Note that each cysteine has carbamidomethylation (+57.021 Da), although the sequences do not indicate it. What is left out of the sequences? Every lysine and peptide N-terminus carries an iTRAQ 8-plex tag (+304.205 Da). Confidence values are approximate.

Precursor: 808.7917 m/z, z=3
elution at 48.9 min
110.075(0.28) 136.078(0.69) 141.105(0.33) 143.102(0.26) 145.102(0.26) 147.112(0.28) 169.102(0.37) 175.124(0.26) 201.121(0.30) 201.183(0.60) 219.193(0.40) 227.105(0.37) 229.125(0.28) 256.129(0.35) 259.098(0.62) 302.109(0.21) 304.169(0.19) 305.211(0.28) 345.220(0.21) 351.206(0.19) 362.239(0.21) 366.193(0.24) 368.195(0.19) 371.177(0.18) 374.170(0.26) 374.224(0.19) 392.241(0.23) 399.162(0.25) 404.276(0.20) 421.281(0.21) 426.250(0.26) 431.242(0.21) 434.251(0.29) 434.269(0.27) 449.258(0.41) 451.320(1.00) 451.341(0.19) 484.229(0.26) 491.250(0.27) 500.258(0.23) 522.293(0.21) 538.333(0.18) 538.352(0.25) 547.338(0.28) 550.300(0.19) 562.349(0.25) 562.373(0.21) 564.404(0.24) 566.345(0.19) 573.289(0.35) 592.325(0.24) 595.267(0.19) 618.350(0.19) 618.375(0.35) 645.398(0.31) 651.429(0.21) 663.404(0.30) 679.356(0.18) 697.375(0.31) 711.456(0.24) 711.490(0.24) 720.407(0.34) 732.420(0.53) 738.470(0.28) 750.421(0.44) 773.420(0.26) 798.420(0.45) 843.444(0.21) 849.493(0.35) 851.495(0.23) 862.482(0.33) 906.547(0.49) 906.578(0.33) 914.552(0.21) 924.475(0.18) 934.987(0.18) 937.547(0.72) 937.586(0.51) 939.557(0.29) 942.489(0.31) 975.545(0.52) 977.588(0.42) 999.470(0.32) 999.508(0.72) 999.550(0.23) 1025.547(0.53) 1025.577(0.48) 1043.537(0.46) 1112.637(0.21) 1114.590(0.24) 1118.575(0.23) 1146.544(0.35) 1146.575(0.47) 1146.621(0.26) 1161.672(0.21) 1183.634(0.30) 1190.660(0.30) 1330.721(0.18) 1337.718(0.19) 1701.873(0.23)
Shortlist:
1) SASFTSGGFVEIPEFLK [0.99]
PTMs: only the fixed ones
Calculated mass: 2423.3198 Da
Mass error: +13.8 ppm
Explained intensity: 18%
Backbone bonds with an ion: 10 of 16
Fragment annotation:
305.21	cleaved tag
392.24	b1+
451.32	y1+
564.40	y2+
697.38	b4+
711.46	y3+
798.42	b5+
924.48	b7-H2O+
937.55	y5+
942.49	b7+
999.51	b8+
1118.58	a9+
1146.58	b9+
1161.67	y7-H2O+

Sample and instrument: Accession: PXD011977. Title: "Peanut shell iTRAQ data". Taxonomy: Arachis hypogaea. Conditions of this sample: run type: fraction series; material: shell; extract: high-pH reversed-phase peptide fraction; itraq channels: mixed treatment conditions. The digesting enzyme was trypsin. MS/MS acquired on TripleTOF 5600.